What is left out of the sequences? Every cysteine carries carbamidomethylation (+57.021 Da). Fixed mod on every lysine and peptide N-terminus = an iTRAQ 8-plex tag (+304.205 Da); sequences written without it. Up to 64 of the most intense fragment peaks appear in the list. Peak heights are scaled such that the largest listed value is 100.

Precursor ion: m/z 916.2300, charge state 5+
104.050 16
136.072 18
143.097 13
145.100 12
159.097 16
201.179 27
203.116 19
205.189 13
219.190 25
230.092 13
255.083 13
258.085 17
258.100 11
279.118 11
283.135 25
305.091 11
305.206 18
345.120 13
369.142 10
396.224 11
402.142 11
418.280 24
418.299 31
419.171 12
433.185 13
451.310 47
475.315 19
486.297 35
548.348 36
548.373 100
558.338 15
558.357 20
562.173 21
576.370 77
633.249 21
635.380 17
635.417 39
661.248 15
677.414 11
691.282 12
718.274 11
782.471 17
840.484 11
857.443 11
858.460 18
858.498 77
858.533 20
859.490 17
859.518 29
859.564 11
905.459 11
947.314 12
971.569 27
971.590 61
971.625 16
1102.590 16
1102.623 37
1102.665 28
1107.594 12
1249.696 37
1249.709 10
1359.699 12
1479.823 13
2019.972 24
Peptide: IGTPGQLMFMVLDTSTDEAFVPCSGCVGCSATTFSPK
Assignment confidence: 90%
Lower-ranked matches: n/a
PTMs: only the fixed ones; Formula: C184[13C]14H314N48[15N]2O63S5; Calculated monoisotopic mass: 4576.1918 Da; Backbone bonds with an ion: 12 of 36; Precursor neutral mass: 4576.114 Da
Fragment annotation:
104.05  imm(M)
279.12  int MF
305.09  int CSG
396.22  int PGQL
418.30  b1
451.31  y1
475.32  b2
548.37  y2
558.36  b3-H2O
562.17  int PCSGC
576.37  b3
661.25  int PCSGCV
782.47  y4
840.48  b6-H2O
858.50  b6
971.59  b7
1102.62  b8
1249.70  b9
1359.70  y10
1479.82  b11

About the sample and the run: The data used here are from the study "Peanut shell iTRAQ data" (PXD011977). Sample origin: Arachis hypogaea. Experimental condition: run type: fraction series; material: shell; extract: high-pH reversed-phase peptide fraction; itraq channels: mixed treatment conditions. Digestion protease: trypsin. The mass spectrometer used for acquisition was TripleTOF 5600.